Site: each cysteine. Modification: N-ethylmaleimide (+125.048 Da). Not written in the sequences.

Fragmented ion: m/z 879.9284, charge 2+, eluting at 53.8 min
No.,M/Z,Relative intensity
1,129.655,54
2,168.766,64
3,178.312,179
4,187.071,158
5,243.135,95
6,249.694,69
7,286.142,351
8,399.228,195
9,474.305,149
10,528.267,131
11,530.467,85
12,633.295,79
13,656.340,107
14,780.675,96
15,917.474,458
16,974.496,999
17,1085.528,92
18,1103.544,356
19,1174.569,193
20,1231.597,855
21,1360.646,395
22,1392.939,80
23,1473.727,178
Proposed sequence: DAVLEGAEGPSGSDSVLR, 99%
Elemental formula: C72H119N21O30
Calculated mass: 1757.8432 Da
Measured neutral mass: 1757.842 Da
Fragment matches:
187.07 → b(2)
243.14 → int(LE)
286.14 → b(3)
399.23 → b(4)
474.31 → y(4)
528.27 → b(5)
656.34 → b(7)
917.47 → y(9)
974.50 → y(10)
1085.53 → y(11)-H2O
1103.54 → y(11)
1174.57 → y(12)
1231.60 → y(13)
1360.65 → y(14)
1473.73 → y(15)

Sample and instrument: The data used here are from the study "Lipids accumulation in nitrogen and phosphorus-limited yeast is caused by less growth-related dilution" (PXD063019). The study covers Yarrowia lipolytica and Rhodotorula toruloides. Conditions of this sample: strain: IFO0880; material: cells; method: label-free data-dependent acquisition, Orbitrap Fusion Lumos. The peptides come from proteins digested with trypsin. The technique used to fragment the peptides was HCD.